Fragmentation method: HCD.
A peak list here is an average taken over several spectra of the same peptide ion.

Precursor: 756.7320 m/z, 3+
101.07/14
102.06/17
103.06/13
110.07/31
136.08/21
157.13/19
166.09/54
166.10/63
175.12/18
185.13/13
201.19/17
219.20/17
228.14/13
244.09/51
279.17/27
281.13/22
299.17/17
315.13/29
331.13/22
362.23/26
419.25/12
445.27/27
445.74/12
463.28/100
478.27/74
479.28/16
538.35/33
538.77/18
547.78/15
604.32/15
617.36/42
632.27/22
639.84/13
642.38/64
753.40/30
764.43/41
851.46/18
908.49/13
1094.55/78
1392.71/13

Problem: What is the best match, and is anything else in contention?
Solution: (itraq8)-GTPGFSGADLANLVNEAALF
Match confidence: firm

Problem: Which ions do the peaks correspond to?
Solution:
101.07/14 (?)
102.06/17 (imm(E))
103.06/13 (?)
110.07/31 (?)
136.08/21 (?)
157.13/19 (?)
166.09/54 (y1)
166.10/63 (?)
175.12/18 (?)
185.13/13 (?)
201.19/17 (?)
219.20/17 (?)
228.14/13 (?)
244.09/51 (int. GAD)
279.17/27 (y2)
281.13/22 (?)
299.17/17 (int. LAN)
315.13/29 (int. NEA)
331.13/22 (int. SGAD)
362.23/26 (b1)
419.25/12 (?)
445.27/27 (b2-H2O)
445.74/12 (?)
463.28/100 (b2)
478.27/74 (?)
479.28/16 (?)
538.35/33 (?)
538.77/18 (?)
547.78/15 (?)
604.32/15 (?)
617.36/42 (b4)
632.27/22 (?)
639.84/13 (?)
642.38/64 (?)
753.40/30 (?)
764.43/41 (b5)
851.46/18 (b6)
908.49/13 (b7)
1094.55/78 (b9)
1392.71/13 (b12)

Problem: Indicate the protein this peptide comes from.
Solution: ATP-dependent zinc metalloprotease FtsH (ftsH, P0AAI3), residues 352 to 371.

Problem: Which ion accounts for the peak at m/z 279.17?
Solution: The peak at m/z 279.17 belongs to y2, i.e. the last 2 residues (LF), charge 1+.

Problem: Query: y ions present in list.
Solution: y1 and y2.